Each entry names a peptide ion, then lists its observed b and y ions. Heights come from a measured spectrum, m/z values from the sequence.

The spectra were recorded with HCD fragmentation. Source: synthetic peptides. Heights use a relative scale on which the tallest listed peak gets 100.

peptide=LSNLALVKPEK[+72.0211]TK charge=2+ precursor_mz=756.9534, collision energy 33
147.113	31	y1
201.123	12	b2
248.160	12	y2
315.166	41	b3
428.250	33	b4
448.277	5	y3
499.287	17	b5
543.332	6	y9++
577.319	12	y4
599.874	5	y10++
612.372	5	b6
674.372	100	y5
700.411	16	y12++
711.440	5	b7
802.467	57	y6
901.535	44	y7
1014.619	57	y8
1085.656	62	y9
1198.741	9	y10
1312.783	6	y11

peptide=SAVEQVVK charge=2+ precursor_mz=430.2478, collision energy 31
147.113	95	y1
159.076	78	b2
246.181	20	y2
258.145	28	b3
345.250	24	y3
351.213	14	y6++
387.187	4	b4
473.308	19	y4
515.246	3	b5
602.351	69	y5
701.419	100	y6
713.383	4	b7
772.456	20	y7

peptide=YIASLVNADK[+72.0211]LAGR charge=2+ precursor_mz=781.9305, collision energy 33
175.119	19	y1
232.140	14	y2
277.155	63	b2
303.178	17	y3
348.192	17	b3
416.262	13	y4
435.224	14	b4
548.308	2	b5
616.378	43	y5
731.405	23	y6
761.419	6	b7
802.442	34	y7
916.485	100	y8
1015.553	93	y9
1128.637	29	y10
1215.669	54	y11
1286.706	86	y12

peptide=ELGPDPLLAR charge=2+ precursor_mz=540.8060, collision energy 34
175.119	59	y1
243.134	8	b2
246.156	14	y2
285.192	13	y5++
359.240	11	y3
391.232	8	y7++
569.377	100	y5
684.404	12	y6
781.457	6	y7
838.478	27	y8

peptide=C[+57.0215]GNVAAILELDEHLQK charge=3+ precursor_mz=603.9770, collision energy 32
138.089	3	y2++
147.113	100	y1
218.059	32	b2
263.161	2	y4++
275.171	9	y2
327.682	2	y5++
332.102	41	b3
388.255	8	y3
431.171	17	b4
441.738	3	y7++
502.208	5	b5
506.259	2	y8++
525.314	31	y4
562.801	19	y9++
573.245	37	b6
619.343	16	y10++
654.357	21	y5
654.862	3	y11++
686.329	19	b7
690.380	10	y12++
739.914	1	y13++
769.384	34	y6
796.936	3	y14++
825.446	3	y15++
882.468	32	y7
928.456	1	b9
1011.511	38	y8
1124.595	32	y9
1237.679	4	y10
1308.716	1	y11
1379.753	1	y12